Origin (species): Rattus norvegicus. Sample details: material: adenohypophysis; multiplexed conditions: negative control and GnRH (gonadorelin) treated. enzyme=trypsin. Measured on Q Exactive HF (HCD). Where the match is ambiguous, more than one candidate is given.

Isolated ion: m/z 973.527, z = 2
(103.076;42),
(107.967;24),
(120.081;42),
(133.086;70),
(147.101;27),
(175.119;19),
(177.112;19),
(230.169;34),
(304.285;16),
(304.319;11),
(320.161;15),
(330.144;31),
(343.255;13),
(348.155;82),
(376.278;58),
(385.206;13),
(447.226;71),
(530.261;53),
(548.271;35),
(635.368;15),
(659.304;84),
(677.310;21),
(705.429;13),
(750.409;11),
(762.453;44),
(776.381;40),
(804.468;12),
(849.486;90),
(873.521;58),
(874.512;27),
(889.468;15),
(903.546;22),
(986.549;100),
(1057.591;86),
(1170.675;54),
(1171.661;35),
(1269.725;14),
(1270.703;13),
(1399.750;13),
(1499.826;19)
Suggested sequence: (+42.01)-ASFVTEVLAHSGSLEK(+229.16) (confidence 99%)
PTMs: acetylation on the N-terminus and a TMT 6/10/11-plex tag on K16
Formula: C84[13C]4H141N20[15N]O28
Theoretical neutral mass: 1945.0359 Da
Explained intensity: 70%
Bond coverage: 11 of 15
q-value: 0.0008
Source protein: Centromere/kinetochore protein zw10 homolog (Zw10, Q4V8C2)
Precursor neutral mass: 1945.039 Da
Residues the ladder does not order: A1-F3, S13-E15
Peak assignments:
376.278: y_1
705.429: y_4
762.453: y_5
849.486: y_6
986.549: y_7
1057.591: y_8
1170.675: y_9
1269.725: y_10
635.368: y_10(2+)
1499.826: y_12
750.409: y_12(2+)
348.155: b_3
447.226: b_4
548.271: b_5
677.310: b_6
776.381: b_7
889.468: b_8
330.144: b_3-H2O
530.261: b_5-H2O
659.304: b_6-H2O
320.161: a_3
120.081: immonium F
230.169: tag ion